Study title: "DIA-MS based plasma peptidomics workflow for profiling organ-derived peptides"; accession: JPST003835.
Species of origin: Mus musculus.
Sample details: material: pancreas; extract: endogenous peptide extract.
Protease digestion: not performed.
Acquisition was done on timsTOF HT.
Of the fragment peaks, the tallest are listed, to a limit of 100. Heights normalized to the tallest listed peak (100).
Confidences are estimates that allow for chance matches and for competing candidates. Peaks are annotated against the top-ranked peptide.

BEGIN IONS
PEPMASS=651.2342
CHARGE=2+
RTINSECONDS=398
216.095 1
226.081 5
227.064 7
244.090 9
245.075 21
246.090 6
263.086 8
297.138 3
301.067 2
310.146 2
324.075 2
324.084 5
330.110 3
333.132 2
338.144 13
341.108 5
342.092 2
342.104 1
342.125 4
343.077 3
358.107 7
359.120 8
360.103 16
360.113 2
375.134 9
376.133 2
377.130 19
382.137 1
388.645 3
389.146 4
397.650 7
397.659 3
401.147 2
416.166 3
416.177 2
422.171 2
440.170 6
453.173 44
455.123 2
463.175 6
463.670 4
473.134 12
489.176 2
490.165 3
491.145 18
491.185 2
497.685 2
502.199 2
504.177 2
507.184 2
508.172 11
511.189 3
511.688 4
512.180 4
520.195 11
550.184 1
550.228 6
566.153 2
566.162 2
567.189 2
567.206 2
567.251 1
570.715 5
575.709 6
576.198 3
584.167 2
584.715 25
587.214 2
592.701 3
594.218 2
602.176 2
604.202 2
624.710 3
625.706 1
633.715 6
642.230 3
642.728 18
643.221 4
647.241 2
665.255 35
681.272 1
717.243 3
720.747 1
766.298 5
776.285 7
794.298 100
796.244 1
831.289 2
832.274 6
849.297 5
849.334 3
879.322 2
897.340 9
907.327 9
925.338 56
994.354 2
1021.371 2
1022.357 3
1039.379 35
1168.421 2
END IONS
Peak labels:
y2-H2O 245.075
int(MN) 246.090
y2 263.086
b6++ 333.132
b3 338.144
y3-H2O 359.120
y3-NH3 360.103
int(EMN) 375.134
y3 377.130
int(HED) 382.137
b7-H2O++ 388.645
b7++ 397.650
b4 453.173
b8++ 463.175
y4-H2O 490.165
y4-NH3 491.145
int(EMNE) 504.177
y4 508.172
b9-H2O++ 511.189
b9-NH3++ 511.688
b9++ 520.195
b5 550.228
b10-H2O++ 575.709
b10-NH3++ 576.198
b10++ 584.715
int(PDEMN) 587.214
precursor-H2O++ 642.230
precursor-NH3++ 642.728
b6-H2O 647.241
b6 665.255
a7 766.298
b7-H2O 776.285
b7 794.298
y7-H2O 831.289
y7-NH3 832.274
y7 849.297
a8 897.340
b8-H2O 907.327
b8 925.338
b9-H2O 1021.371
b9-NH3 1022.357
b9 1039.379
b10 1168.421
Peptide: AHEDPDEMNED
P(correct): 0.99
Competing matches: -
Elemental formula: C50H72N14O25S
Monoisotopic mass: 1300.4514 Da
Precursor error: +1.9 ppm
Share of listed intensity explained: 77%
Bond coverage: 8 of 10
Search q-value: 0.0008
Measured neutral mass: 1300.454 Da
Stretches of unproven order: A1-E3